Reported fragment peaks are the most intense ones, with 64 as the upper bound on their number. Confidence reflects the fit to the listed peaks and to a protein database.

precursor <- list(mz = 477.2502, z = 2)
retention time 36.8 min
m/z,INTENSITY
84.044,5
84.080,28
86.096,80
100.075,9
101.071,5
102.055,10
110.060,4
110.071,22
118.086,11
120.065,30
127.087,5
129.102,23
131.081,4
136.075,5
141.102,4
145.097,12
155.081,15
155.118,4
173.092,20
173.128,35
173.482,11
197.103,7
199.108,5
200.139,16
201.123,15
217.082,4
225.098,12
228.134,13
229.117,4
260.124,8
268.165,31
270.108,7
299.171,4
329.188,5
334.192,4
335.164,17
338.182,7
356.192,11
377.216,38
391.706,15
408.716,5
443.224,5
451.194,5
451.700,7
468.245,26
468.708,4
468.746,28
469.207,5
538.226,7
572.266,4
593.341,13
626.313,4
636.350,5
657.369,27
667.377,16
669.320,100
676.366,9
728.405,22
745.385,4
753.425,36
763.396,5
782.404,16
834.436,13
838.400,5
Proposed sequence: KLYDGVSAT
Probability correct: 55%
Not ruled out: TAVFGTVSAT (prob. 35%)
Precursor neutral mass: 952.486 Da
Labelled peaks, taking the likeliest candidate:
imm(L/I) 86.096
y1 120.065
imm(K-NH3) 84.080
precursor-NH3 2+ 468.746
precursor-H2O 2+ 468.245
y2-H2O 173.092
b8 834.436
y1-H2O 102.055
b6 676.366
y3-H2O 260.124
imm(Y) 136.075
b8-H2O 2+ 408.716
b7 763.396
b7-H2O 745.385

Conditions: The sample material stems from Homo sapiens. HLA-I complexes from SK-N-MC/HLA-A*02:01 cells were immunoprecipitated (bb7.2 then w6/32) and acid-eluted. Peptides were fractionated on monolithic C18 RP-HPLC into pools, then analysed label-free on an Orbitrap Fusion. Sample conditions: run type: fraction series; strain: SK-N-MC expressing HLA-A*02:01; material: cells; health: Ewing sarcoma; treatment: interferon gamma; dose: 100 IU/mL; time: 24 h; extract: HLA class I peptides (bb7.2 immunoprecipitation); fraction: 2. Was there a digestion step? No, the peptides were measured without protease treatment. Fragmentation was carried out by HCD, with Orbitrap Fusion as the instrument.